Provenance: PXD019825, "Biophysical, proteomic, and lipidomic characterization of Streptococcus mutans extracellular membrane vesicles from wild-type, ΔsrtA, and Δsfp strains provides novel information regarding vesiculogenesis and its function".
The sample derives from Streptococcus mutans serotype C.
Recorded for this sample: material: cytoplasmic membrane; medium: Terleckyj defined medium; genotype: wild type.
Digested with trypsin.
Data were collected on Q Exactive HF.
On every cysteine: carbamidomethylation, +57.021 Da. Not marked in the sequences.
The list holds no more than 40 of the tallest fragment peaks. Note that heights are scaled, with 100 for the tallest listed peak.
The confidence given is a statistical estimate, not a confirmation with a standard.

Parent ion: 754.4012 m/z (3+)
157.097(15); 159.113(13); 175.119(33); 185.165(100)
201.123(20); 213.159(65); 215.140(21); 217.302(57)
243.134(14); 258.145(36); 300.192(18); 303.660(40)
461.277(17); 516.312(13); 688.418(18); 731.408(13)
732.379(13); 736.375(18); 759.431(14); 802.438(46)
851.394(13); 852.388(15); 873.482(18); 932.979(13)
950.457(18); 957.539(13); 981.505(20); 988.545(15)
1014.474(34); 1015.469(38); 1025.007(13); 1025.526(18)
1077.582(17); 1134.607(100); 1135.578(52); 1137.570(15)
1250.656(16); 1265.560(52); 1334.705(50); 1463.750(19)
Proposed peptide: VLSPSNSIESLGGFNANLSAKR (99%)
Modified residues: none | Precursor error: +0.3 ppm | Share of listed intensity explained: 53% | Cleavages seen: 11 of 21 | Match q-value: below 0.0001 | Species: Streptococcus mutans | Residues the ladder does not order: V1-L2, S5-I8, S10-L11, G13-F14, N15-A16, N17-L18, S19-K21
Peak labels: 175.119 y1; 461.277 y4; 688.418 y6; 873.482 y8; 1077.582 y10; 1134.607 y11; 1334.705 y13; 1463.750 y14; 732.379 y14++; 932.979 y18++; 981.505 y19++; 1025.007 y20++; 213.159 b2; 300.192 b3; 185.165 a2; 201.123 int LS; 215.140 int IE-CO; 243.134 int IE; 258.145 int SLG